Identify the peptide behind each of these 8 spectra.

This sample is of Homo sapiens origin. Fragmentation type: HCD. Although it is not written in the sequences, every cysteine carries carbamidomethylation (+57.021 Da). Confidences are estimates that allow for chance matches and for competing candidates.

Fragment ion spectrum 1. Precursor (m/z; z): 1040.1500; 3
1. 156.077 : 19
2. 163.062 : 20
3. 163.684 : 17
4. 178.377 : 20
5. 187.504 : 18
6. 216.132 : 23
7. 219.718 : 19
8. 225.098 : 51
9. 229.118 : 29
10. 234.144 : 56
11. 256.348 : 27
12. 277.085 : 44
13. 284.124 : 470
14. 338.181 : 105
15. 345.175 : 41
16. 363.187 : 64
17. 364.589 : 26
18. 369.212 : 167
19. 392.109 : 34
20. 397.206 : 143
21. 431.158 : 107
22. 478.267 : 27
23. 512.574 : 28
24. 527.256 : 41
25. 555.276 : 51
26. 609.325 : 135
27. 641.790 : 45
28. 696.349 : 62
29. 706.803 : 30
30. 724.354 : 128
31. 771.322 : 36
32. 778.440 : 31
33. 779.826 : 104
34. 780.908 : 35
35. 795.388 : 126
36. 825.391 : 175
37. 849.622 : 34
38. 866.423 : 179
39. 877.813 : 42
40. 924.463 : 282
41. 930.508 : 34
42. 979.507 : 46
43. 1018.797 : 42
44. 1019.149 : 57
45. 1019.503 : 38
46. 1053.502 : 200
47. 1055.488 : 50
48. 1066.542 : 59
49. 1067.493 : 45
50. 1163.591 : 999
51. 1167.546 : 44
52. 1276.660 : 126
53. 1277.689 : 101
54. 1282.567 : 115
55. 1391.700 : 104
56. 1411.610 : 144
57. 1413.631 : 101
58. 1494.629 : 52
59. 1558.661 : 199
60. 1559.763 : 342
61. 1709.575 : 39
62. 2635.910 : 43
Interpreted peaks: {"234.144": "y2", "363.187": "y3", "609.325": "y5", "724.354": "y6", "795.388": "y7", "866.423": "y8", "979.507": "y9", "1066.542": "y10", "1163.591": "y11", "1276.660": "y12", "1391.700": "y13", "696.349": "y13++", "216.132": "b2", "706.803": "b12++", "345.175": "y3-H2O", "771.322": "b13-H2O++", "284.124": "internal PAD", "369.212": "internal PSLA", "392.109": "internal DEM(+15.99)", "397.206": "internal PADL", "431.158": "internal M(+15.99)PAD", "555.276": "internal PSLAAD"}
Peptide call: KSHCIAEVENDEM(+15.99)PADLPSLAADFVESK (0.90)
Monoisotopic mass: 3117.4271 Da
Protein match: Albumin (ALB, P02768)
Residues: 310-337

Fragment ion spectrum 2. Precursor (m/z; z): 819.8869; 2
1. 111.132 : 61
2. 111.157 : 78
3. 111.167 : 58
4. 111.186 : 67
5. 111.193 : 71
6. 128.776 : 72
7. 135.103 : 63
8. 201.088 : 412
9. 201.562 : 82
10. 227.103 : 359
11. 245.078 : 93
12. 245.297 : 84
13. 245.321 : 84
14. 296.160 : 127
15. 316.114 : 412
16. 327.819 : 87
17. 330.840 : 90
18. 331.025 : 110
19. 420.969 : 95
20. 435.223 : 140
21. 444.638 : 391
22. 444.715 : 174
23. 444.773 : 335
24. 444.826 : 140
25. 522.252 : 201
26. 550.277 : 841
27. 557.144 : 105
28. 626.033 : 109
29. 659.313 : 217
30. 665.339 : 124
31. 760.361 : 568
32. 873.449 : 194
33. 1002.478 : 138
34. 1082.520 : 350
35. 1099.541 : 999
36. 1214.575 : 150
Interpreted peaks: {"435.223": "y4", "522.252": "y5", "659.313": "y6", "760.361": "y7", "873.449": "y8", "1002.478": "y9", "1099.541": "y10", "550.277": "y10++", "1214.575": "y11", "296.160": "b3", "1082.520": "y10-NH3", "201.088": "internal AE", "227.103": "internal PE", "245.078": "internal ED", "316.114": "internal AED"}
Peptide call: (-17.03)-QIAEDPELTHSSSNK (0.99)
Monoisotopic mass: 1637.7533 Da
Protein match: Ras-related protein Rab-23 (RAB23, Q9ULC3)
Residues: 176-190

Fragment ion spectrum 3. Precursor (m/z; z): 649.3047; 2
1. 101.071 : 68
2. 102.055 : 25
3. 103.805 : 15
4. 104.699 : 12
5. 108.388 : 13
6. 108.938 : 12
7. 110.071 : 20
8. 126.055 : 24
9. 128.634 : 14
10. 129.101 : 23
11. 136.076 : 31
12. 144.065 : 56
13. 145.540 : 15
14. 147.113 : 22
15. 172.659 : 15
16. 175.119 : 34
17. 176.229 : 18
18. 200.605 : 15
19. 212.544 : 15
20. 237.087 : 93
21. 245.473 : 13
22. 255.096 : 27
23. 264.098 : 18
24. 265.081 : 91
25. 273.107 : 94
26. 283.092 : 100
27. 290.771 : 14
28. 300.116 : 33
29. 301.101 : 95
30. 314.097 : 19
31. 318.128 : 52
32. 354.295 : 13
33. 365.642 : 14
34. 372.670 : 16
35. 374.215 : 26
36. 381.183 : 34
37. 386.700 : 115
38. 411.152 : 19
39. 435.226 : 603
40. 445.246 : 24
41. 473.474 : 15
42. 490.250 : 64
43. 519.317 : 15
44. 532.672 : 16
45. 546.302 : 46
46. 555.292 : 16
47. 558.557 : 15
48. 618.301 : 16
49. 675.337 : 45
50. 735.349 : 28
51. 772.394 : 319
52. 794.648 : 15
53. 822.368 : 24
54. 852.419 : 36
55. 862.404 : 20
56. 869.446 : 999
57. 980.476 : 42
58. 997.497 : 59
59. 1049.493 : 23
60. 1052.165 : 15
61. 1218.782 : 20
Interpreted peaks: {"175.119": "y1", "374.215": "y3", "445.246": "y4", "546.302": "y5", "675.337": "y6", "772.394": "y7", "386.700": "y7++", "869.446": "y8", "435.226": "y8++", "997.497": "y9", "301.101": "b2", "852.419": "y8-NH3", "980.476": "y9-NH3", "490.250": "y9-H2O++", "283.092": "b2-H2O", "411.152": "b3-H2O", "144.065": "a1", "273.107": "a2", "101.071": "imm. Q", "102.055": "imm. E"}
Peptide call: (+42.01)-EEQPPETAAQR (0.99)
Monoisotopic mass: 1296.5946 Da
Protein match: ERO1-like protein alpha (ERO1A, Q96HE7)
Residues: 24-34

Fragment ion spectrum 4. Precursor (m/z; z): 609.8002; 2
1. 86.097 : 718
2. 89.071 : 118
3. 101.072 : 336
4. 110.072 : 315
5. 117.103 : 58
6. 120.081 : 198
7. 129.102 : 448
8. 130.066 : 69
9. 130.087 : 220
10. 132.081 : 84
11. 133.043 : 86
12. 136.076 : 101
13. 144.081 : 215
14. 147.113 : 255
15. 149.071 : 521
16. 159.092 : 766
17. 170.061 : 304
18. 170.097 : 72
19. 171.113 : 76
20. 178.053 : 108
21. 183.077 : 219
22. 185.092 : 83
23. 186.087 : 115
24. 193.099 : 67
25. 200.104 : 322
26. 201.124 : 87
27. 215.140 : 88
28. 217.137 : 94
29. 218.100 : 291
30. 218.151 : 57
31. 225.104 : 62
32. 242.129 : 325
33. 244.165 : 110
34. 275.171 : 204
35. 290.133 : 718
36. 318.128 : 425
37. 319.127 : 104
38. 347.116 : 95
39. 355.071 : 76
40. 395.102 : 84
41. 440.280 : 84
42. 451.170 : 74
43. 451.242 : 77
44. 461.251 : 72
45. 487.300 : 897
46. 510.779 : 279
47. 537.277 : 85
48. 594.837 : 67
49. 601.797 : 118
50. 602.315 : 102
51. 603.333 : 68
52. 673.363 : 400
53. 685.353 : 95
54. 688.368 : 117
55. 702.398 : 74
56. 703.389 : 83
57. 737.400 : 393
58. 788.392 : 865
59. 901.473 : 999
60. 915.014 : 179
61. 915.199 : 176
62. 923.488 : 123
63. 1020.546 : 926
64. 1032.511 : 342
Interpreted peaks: {"147.113": "y1", "244.165": "y2", "487.300": "y4", "673.363": "y6", "788.392": "y7", "901.473": "y8", "451.242": "y8++", "1032.511": "y9", "318.128": "b2", "129.102": "y1-H2O", "130.087": "y1-NH3", "290.133": "a2", "86.097": "imm. L/I", "159.092": "imm. W"}
Peptide call: WMIDADSRPK (0.99)
Monoisotopic mass: 1217.5863 Da

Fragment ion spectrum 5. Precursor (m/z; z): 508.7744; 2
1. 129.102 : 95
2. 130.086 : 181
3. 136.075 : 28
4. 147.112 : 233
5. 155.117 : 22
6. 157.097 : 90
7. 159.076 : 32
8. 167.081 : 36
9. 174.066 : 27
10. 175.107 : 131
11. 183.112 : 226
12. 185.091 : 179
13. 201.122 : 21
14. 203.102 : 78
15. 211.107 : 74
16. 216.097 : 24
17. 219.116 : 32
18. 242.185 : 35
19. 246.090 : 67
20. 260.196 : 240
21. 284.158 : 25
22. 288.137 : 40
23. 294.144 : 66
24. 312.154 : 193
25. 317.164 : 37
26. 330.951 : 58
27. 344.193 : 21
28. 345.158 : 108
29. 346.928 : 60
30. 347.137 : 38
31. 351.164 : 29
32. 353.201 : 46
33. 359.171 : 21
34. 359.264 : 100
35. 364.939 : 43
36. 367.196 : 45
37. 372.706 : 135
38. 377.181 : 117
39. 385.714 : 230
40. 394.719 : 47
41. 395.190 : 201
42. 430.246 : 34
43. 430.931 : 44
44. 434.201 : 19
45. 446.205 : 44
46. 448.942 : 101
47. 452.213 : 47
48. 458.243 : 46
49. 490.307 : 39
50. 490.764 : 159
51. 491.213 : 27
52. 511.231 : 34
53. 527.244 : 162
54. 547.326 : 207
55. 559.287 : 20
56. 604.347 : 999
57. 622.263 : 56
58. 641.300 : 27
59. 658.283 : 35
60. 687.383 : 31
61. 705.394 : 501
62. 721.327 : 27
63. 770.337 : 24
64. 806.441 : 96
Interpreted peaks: {"147.112": "y1", "260.196": "y2", "359.264": "y3", "490.307": "y4", "547.326": "y5", "604.347": "y6", "705.394": "y7", "353.201": "y7++", "806.441": "y8", "211.107": "b2", "312.154": "b3", "527.244": "b6", "658.283": "b7", "129.102": "y1-H2O", "130.086": "y1-NH3", "242.185": "y2-H2O", "687.383": "y7-H2O", "344.193": "y7-H2O++", "394.719": "y8-H2O++", "294.144": "b3-H2O", "395.190": "b4-H2O", "452.213": "b5-H2O", "183.112": "a2", "284.158": "a3", "159.076": "internal TG", "175.107": "internal TT-CO", "185.091": "internal TT-H2O", "201.122": "internal VT", "203.102": "internal TT", "216.097": "internal TGG", "246.090": "internal GGM", "288.137": "internal GMV", "345.158": "internal GGMV", "347.137": "internal TGGM"}
Peptide call: (-17.03)-QVTTGGMVLK (0.99)
Monoisotopic mass: 1015.5372 Da
Protein match: Complement C1q subcomponent subunit B (C1QB, P02746)
Residues: 206-215

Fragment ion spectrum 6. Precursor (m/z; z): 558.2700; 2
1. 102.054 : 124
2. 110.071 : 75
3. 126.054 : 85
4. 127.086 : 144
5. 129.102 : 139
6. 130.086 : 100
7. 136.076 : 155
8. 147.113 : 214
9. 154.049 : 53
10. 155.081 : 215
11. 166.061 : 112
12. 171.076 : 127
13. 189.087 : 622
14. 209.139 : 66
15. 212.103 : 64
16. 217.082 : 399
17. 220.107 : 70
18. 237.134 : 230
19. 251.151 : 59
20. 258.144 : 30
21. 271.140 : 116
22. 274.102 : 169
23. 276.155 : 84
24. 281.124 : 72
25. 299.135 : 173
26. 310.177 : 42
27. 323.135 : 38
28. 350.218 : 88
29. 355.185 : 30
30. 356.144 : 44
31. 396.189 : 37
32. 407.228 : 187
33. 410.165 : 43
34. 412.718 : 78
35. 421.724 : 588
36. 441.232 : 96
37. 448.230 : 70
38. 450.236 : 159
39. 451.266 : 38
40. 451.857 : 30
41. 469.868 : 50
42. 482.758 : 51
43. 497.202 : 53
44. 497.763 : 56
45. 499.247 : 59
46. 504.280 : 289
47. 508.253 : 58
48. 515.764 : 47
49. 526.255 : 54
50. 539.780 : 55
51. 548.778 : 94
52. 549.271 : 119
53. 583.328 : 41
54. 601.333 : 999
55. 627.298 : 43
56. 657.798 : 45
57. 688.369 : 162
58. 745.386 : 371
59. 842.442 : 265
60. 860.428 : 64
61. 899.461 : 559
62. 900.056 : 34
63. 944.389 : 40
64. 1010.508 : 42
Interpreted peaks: {"147.113": "y1", "310.177": "y2", "407.228": "y3", "504.280": "y4", "601.333": "y5", "688.369": "y6", "745.386": "y7", "842.442": "y8", "421.724": "y8++", "899.461": "y9", "450.236": "y9++", "217.082": "b2", "274.102": "b3", "129.102": "y1-H2O", "130.086": "y1-NH3", "412.718": "y8-H2O++", "441.232": "y9-H2O++", "410.165": "b5-H2O", "497.202": "b6-H2O", "189.087": "a2", "549.271": "parent-H2O++", "127.086": "internal GP-CO", "155.081": "internal GP", "212.103": "internal GPG", "299.135": "internal GPGS", "102.054": "imm. E", "136.076": "imm. Y"}
Peptide call: SEGPGSPPPYK (0.99)
Monoisotopic mass: 1114.5295 Da
Protein match: Inactive tyrosine-protein kinase 7 (PTK7, Q13308)
Residues: 690-700

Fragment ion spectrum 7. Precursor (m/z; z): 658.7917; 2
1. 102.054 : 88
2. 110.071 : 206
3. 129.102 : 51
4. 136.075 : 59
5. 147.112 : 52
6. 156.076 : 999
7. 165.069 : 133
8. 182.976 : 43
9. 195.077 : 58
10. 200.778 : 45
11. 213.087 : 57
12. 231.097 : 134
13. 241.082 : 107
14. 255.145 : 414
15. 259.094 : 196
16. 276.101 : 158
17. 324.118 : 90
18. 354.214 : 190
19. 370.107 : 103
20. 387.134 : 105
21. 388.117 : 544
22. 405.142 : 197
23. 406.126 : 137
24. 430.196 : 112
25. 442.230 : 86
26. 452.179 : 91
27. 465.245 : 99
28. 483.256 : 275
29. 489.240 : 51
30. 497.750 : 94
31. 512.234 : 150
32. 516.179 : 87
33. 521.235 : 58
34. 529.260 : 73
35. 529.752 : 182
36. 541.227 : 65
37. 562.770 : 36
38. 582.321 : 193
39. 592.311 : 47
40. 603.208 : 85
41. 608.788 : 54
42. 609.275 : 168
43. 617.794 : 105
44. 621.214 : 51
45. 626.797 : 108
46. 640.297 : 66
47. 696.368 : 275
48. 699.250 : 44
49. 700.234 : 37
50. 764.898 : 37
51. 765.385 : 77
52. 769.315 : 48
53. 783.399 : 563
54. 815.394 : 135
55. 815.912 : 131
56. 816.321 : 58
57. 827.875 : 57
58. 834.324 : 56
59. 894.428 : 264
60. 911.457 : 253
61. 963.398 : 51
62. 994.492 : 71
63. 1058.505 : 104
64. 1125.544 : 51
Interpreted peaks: {"156.076": "y1", "255.145": "y2", "354.214": "y3", "483.256": "y4", "582.321": "y5", "696.368": "y6", "783.399": "y7", "911.457": "y8", "1058.505": "y9", "529.752": "y9++", "259.094": "b2", "406.126": "b3", "621.214": "b5", "834.324": "b7", "465.245": "y4-H2O", "765.385": "y7-H2O", "894.428": "y8-NH3", "994.492": "y9-CH4SO", "497.750": "y9-CH4SO++", "521.235": "y9-NH3++", "241.082": "b2-H2O", "388.117": "b3-H2O", "516.179": "b4-H2O", "603.208": "b5-H2O", "816.321": "b7-H2O", "102.054": "a1", "231.097": "a2", "626.797": "parent-CH4SO++", "276.101": "internal M(+15.99)Q", "387.134": "internal EM(+15.99)Q-H2O", "405.142": "internal EM(+15.99)Q", "430.196": "internal SNVE", "442.230": "internal NVEV", "110.071": "imm. H"}
Peptide call: EEM(+15.99)QSNVEVVH (0.99)
Monoisotopic mass: 1315.5714 Da
Protein match: Protein NDRG1 (NDRG1, Q92597)
Residues: 199-209

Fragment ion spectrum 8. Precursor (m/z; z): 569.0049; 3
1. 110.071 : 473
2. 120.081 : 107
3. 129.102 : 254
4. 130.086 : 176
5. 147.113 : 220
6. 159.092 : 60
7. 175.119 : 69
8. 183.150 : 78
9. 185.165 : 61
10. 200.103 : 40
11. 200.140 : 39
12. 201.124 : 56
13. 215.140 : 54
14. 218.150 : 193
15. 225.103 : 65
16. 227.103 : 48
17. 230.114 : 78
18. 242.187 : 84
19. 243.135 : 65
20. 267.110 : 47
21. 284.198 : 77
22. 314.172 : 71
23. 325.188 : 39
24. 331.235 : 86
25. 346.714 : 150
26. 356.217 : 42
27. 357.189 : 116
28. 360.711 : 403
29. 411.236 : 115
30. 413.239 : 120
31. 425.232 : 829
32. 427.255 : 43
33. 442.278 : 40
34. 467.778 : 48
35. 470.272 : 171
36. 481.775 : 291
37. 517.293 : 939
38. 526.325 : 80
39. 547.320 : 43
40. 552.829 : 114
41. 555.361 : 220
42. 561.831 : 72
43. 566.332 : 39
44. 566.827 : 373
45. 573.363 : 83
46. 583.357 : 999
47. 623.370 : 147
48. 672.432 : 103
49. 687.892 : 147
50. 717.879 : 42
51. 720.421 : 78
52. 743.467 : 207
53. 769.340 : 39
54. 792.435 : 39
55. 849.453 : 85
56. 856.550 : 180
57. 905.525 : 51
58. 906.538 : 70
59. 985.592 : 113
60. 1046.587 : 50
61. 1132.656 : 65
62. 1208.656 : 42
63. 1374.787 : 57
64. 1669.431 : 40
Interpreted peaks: {"147.113": "y1", "218.150": "y2", "331.235": "y3", "573.363": "y5", "672.432": "y6", "743.467": "y7", "856.550": "y8", "985.592": "y9", "561.831": "y10++", "357.189": "b3", "470.272": "b4", "583.357": "b5", "720.421": "b6", "360.711": "b6++", "849.453": "b7", "425.232": "b7++", "481.775": "b8++", "517.293": "b9++", "1132.656": "b10", "566.827": "b10++", "623.370": "b11++", "1374.787": "b12", "687.892": "b12++", "129.102": "y1-H2O", "130.086": "y1-NH3", "200.140": "y2-H2O", "201.124": "y2-NH3", "552.829": "y10-H2O++", "566.332": "b5-NH3", "442.278": "a4", "555.361": "a5", "215.140": "internal EI-CO", "243.135": "internal EI", "267.110": "internal HE", "284.198": "internal IAV", "314.172": "internal AEI", "356.217": "internal EIL", "413.239": "internal EIAV", "427.255": "internal AEIL", "110.071": "imm. H"}
Peptide call: RAEILHEIAVLELAK (0.99)
Monoisotopic mass: 1703.9934 Da
Protein match: Serine/threonine-protein kinase 17B (STK17B, O94768)
Residues: 74-88